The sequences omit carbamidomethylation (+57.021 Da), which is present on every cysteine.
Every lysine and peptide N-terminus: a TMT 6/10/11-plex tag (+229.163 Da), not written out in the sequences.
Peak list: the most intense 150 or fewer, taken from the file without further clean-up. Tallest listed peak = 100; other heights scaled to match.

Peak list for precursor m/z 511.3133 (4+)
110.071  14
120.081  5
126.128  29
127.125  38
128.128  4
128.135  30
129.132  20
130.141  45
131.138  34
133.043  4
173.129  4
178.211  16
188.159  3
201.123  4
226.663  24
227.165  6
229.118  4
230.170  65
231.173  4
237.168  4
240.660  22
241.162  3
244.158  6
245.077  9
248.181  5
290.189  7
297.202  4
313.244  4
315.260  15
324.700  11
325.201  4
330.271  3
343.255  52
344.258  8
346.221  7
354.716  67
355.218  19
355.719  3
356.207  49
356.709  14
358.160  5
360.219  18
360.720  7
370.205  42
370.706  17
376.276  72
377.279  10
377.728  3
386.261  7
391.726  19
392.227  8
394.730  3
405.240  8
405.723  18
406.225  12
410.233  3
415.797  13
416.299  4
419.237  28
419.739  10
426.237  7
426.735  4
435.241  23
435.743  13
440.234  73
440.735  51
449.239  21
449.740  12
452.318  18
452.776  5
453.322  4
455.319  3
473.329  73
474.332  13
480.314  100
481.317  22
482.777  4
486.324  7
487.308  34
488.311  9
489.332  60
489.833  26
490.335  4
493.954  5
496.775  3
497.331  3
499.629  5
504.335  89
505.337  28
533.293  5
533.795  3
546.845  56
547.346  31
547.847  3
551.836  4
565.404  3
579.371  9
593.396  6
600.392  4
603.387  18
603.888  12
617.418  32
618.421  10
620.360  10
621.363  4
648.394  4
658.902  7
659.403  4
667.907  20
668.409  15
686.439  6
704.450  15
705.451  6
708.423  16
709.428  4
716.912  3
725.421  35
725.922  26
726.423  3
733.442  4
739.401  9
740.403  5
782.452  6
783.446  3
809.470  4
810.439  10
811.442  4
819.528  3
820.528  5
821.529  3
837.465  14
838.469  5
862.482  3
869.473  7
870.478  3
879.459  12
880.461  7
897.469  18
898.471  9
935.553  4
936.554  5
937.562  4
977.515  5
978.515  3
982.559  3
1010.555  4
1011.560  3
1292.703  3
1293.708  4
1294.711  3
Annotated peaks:
- y1 +K, 376.276
- y2 +P, 473.329
- y2^2, 237.168
- y3^2 +K, 415.797
- y4^2 +F, 489.332
- y5^2 +D, 546.845
- y6^2 +I, 603.387
- y7^2 +E, 667.907
- y8^2 +D, 725.421
- b1 +L, 343.255
- b2 +H, 480.314
- b2^2, 240.660
- b3 +I, 593.396
- b3^2, 297.202
- b4 +D, 708.423
- b4^2, 354.716
- b5 +E, 837.465
- b5^2, 419.237
- b7^2 +ID, 533.293
- y2-H2O, 455.319
- y7-H2O^2, 658.902
- y8-NH3^2, 716.912
- b5-H2O^2, 410.233
- a1, 315.260
- a2, 452.318
- a3, 565.404
- a5, 809.470
- int ID-CO, 201.123
- int ID, 229.118
- int DE, 245.077
- int IDE, 358.160
- int FK, 505.337
- int DFK, 620.360
- int IDFK, 733.442
- imm H, 110.071
- imm F, 120.081
- tag ion, 230.170
- reporter ion, 126.128
- reporter ion, 127.125
- reporter ion, 128.128
- reporter ion, 128.135
- reporter ion, 129.132
- reporter ion, 130.141
- reporter ion, 131.138
- tag ion isotope, 231.173
- b2^2 isotope, 241.162
- b1 isotope, 344.258
- b4^2 isotope, 355.218
- b4^2 2nd isotope, 355.719
- y1 isotope, 377.279
- y3^2 isotope, 416.299
- b5^2 isotope, 419.739
- a2 isotope, 453.322
- y2 isotope, 474.332
- b2 isotope, 481.317
- y4^2 isotope, 489.833
- y4^2 2nd isotope, 490.335
- b7^2 isotope, 533.795
- y5^2 isotope, 547.346
- y5^2 2nd isotope, 547.847
- y6^2 isotope, 603.888
- int DFK isotope, 621.363
- y7-H2O^2 isotope, 659.403
- y7^2 isotope, 668.409
- b4 isotope, 709.428
- y8^2 isotope, 725.922
- y8^2 2nd isotope, 726.423
- b5 isotope, 838.469
Sequence: LHIDEIDFKPK [0.99]
Modified residues: only the fixed ones; Formula: C87[13C]12H159N18[15N]3O24; Explained intensity: 58%; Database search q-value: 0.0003; Protein: Ig-like domain-containing protein (VCAM1, A0ABI7Z2Z2); Protein positions: 256-266; Species: Felis catus; Observed mass: 2041.224 Da; Order not shown by the fragments: none

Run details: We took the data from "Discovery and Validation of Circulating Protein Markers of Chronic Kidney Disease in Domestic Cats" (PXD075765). Material from Felis catus was analysed. enzyme=trypsin. Tandem mass spectra were obtained on Orbitrap Fusion Lumos.